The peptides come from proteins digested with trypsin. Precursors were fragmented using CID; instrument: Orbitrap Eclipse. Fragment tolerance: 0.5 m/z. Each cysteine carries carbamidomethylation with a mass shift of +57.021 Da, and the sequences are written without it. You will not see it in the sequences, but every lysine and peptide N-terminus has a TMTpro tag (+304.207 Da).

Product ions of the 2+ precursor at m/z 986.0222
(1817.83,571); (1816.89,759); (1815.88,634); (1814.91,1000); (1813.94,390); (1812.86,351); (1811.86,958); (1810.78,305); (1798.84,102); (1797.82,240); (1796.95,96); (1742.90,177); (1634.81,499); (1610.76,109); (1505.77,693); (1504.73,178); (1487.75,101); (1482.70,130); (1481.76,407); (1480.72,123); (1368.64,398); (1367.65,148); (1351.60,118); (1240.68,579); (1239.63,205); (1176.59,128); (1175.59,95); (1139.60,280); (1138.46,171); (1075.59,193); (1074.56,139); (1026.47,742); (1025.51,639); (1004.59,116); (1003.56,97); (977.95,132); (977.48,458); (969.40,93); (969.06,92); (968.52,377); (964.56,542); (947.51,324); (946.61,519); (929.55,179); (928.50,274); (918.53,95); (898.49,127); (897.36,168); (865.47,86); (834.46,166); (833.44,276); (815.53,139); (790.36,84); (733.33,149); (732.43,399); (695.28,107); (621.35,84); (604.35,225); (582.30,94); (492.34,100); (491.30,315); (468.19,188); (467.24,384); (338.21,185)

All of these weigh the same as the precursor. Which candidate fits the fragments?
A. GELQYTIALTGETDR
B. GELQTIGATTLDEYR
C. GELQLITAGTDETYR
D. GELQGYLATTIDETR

Answer: B (GELQTIGATTLDEYR). Ion matches (b and y): 7 for A, 21 for B, 8 for C and 7 for D.

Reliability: confident
Peak labels:
y2	338.21
y3	467.24
b2	491.30
b2 isotope	492.34
y4	582.30
b3	604.35
y5	695.28
b4	732.43
b4 isotope	733.33
b5-H2O	815.53
b5	833.44
b5 isotope	834.46
y7	897.36
a6	918.53
b6-H2O	928.50
b6	946.61
b6 isotope	947.51
y8	968.52
b7	1003.56
y9	1025.51
b8	1074.56
y10	1138.46
b9	1175.59
y11	1239.63
y12	1367.65
y13	1480.72
b12-NH3	1487.75
b12	1504.73
b14	1796.95